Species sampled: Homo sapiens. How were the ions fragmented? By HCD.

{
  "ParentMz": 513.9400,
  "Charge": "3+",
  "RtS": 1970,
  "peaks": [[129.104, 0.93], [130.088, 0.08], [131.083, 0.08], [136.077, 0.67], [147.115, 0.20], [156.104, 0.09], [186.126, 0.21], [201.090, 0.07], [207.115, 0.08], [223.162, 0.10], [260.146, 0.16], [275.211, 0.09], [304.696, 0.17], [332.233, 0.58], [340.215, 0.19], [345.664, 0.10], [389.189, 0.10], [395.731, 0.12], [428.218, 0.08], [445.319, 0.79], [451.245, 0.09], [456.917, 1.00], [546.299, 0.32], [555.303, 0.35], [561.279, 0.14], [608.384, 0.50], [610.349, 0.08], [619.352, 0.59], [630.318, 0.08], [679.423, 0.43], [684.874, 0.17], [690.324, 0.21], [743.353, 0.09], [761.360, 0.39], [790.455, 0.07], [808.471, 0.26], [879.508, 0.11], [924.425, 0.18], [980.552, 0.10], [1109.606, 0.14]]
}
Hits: {"[+43.0058]-KMKETAEAYLGKK": "strong, 90%"}
Explained intensity: 84%
Protein: Endoplasmic reticulum chaperone BiP (HSPA5, P11021)
Species: Homo sapiens
Precursor neutral mass: 1538.798 Da
Peak identities: y1-H2O = 129.104; y1-NH3 = 130.088; imm(Y) = 136.077; y1 = 147.115; int. GK = 186.126; int. AE = 201.090; y4²⁺ = 223.162; int. MK = 260.146; y2 = 275.211; y5²⁺ = 304.696; y3 = 332.233; y6²⁺ = 340.215; int. MKE = 389.189; y7-H2O²⁺ = 395.731; y4 = 445.319; y12³⁺ = 456.917; y10-H2O²⁺ = 546.299; y10²⁺ = 555.303; y5 = 608.384; y11-H2O²⁺ = 610.349; y11²⁺ = 619.352; y6 = 679.423; y12²⁺ = 684.874; y7-H2O = 790.455; y7 = 808.471; y8 = 879.508; y9 = 980.552; y10 = 1109.606